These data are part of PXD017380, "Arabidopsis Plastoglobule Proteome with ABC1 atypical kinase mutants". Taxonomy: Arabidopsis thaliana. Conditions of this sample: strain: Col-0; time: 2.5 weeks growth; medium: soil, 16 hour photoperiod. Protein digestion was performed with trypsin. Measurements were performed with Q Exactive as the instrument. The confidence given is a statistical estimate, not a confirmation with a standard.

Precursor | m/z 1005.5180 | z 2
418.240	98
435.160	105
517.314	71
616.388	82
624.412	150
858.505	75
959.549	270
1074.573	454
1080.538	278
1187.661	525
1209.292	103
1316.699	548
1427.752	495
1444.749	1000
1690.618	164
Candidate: MFSSIQELDTEIVVATAR
Match confidence: 99%
Chemical formula: C87H144N22O30S
Share of listed intensity explained: 80%
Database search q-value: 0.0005
Measured neutral mass: 2009.021 Da
Order taken from the database: M1-I5, E11-V13, A15-R18
Ion assignments: {"y4": 418.240, "y5": 517.314, "y8": 858.505, "y9": 959.549, "y10": 1074.573, "y11": 1187.661, "y12": 1316.699, "y13-17": 1427.752, "y13": 1444.749}